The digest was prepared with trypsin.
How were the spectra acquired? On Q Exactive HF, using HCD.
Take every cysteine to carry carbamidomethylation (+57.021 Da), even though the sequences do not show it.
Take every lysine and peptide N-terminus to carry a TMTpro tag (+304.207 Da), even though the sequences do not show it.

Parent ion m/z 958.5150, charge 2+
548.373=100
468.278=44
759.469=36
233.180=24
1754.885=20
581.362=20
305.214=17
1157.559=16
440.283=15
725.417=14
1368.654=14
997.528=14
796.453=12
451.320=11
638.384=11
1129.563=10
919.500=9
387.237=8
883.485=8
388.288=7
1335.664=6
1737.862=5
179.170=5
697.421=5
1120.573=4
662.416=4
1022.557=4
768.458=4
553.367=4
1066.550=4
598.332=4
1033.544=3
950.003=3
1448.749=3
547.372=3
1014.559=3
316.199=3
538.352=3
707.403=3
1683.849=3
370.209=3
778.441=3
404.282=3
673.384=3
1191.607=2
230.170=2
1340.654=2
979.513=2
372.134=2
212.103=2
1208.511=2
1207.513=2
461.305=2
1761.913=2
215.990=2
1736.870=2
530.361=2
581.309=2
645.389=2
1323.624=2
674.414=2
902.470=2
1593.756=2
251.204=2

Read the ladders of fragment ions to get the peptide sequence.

Precursor: m/z 958.5150; charge: 2+; neutral mass: 1915.015 Da.

y series | from C-terminus | start H2O + H+ (19.018):
y1 451.320: +432.302 = K(+304.21)
y2 548.373: +97.053 = P
y3 662.416: +114.043 = N
y4 759.469: +97.053 = P
y5 919.500: +160.031 = C(+57.02)
y6 1033.544: +114.044 = N
y7 1120.573: +87.029 = S
y8 1191.607: +71.034 = A
y10 1335.664: +144.057 = maybe G + S; order not shown
y11 1448.749: +113.085 = L/I
Last y -> MH+ (whole peptide): 467.27 = Y with the terminal +304.21

b series from the N-terminal end, starting value H+ (1.007):
b1 468.278: +467.271 = Y with the terminal +304.21
b2 581.362: +113.084 = L/I
b3 638.384: +57.022 = G
b4 725.417: +87.033 = S
b5 796.453: +71.036 = A
b6 883.485: +87.032 = S
b7 997.528: +114.043 = N
b8 1157.559: +160.031 = C(+57.02)
b10 1368.654: +211.095 = maybe N + P; order not shown
MH+ minus water minus the last b ion: 529.36 = maybe K(+304.21) + P; order not shown

Match: YLGSASNCPNPK, calculated mass 1915.012 Da. The ladders do not distinguish L from I.

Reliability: near certain
Peaks accounted for: 451.32 y1, 548.37 y2, 662.42 y3, 759.47 y4, 919.50 y5, 1033.54 y6, 1120.57 y7, 1191.61 y8, 1335.66 y10, 1448.75 y11, 468.28 b1, 581.36 b2, 638.38 b3, 725.42 b4, 796.45 b5, 883.49 b6, 997.53 b7, 1157.56 b8, 1368.65 b10, 530.36 y2-H2O, 645.39 y3-NH3, 902.47 y5-NH3, 707.40 b4-H2O, 778.44 b5-H2O, 979.51 b7-H2O, 440.28 a1, 553.37 a2, 697.42 a4, 768.46 a5, 1129.56 a8, 1340.65 a10, 950.00 parent-NH3²⁺, 212.10 internal PN, 372.13 internal NCP, 305.21 intact tag